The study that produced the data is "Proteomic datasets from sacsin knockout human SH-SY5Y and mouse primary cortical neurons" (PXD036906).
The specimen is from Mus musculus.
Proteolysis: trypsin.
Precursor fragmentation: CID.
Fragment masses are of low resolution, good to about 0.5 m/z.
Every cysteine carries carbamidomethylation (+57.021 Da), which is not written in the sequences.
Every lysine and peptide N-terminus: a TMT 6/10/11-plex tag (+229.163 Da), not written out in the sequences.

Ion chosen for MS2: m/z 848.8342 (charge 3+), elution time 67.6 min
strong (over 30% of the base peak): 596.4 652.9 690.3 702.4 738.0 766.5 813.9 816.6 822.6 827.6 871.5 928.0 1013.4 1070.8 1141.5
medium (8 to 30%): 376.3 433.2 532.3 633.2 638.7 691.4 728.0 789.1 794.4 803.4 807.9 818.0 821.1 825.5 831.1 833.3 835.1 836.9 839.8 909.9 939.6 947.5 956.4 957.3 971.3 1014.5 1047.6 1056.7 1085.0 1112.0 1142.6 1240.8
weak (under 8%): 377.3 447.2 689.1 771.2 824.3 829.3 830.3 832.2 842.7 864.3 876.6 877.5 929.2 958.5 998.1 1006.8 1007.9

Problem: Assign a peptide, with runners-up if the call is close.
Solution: SAAAATSPAPHLVAGPLLGTVGK 0.99

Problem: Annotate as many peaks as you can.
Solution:
  376.3 y1
  377.3 y1 iso1
  433.2 y2
  532.3 y3
  596.4 b11 2+
  633.2 y4
  652.9 b12 2+
  690.3 y5
  691.4 y5 iso1
  702.4 b13 2+ or b6
  738.0 b14 2+
  766.5 b15 2+
  771.2 b7-H2O
  794.4 y14 2+
  803.4 y6
  821.1 y15-H2O 2+
  830.3 y15 2+
  871.5 b17 2+
  928.0 b18 2+
  947.5 b19-H2O 2+
  956.4 b19 2+
  957.3 b9
  958.5 b9 iso1
  998.1 b20-H2O 2+
  1013.4 y8
  1014.5 y8 iso1
  1047.6 b21-H2O 2+
  1056.7 b21 2+
  1070.8 y9
  1085.0 b22 2+
  1141.5 y10
  1142.6 y10 iso1
  1240.8 y11

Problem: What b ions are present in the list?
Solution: b9, b11, b12, b14, b15, b17, b18, b19, b21 and b22.

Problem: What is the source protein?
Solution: Protein capicua homolog (Cic, Q924A2), residues 1638 to 1660.